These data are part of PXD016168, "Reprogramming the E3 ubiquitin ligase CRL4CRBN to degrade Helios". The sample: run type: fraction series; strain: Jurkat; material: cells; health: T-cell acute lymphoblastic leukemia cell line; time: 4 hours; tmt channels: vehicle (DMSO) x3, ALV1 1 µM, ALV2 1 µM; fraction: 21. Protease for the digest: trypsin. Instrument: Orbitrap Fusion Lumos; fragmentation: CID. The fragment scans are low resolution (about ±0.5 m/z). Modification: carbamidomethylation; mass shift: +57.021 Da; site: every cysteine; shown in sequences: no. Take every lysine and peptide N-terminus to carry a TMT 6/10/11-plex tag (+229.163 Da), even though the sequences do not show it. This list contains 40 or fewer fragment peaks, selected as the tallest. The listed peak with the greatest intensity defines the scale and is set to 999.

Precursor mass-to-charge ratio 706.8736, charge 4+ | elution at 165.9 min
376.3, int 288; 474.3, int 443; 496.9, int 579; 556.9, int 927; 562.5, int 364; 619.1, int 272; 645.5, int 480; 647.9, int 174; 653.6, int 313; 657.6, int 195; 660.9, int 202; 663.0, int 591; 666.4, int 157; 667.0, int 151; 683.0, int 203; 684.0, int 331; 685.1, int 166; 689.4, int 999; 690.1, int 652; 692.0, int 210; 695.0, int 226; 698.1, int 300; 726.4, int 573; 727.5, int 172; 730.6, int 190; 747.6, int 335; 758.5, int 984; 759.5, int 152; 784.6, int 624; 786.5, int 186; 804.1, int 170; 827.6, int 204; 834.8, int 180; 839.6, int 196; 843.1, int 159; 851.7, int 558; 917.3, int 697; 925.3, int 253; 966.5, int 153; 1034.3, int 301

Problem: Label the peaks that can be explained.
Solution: y(4) (474.3); y(6) (726.4); y(7) (839.6); y(11)^2 (666.4); y(14)^2 (851.7); y(15)^2 (917.3); y(17)^2 (1034.3); b(5) (645.5); b(6) (758.5); b(8)^2 (496.9); b(9)^2 (562.5); b(10)^2 (619.1); b(11)^2 (683.0); b(12)^2 (747.6); b(13)^2 (804.1); b(15)^2 (925.3); b(16)^3 (663.0); b(19)^3 (784.6); y(16)^3 or y(11)-H2O^2 (657.6); b(20)^3 or a(7) (827.6); y(6) 13C (727.5); b(6) 13C (759.5)

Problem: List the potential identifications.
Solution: AVSTGLPHMIQELQNHIHDEGLR
Confidence in the match: confident
Also possible: none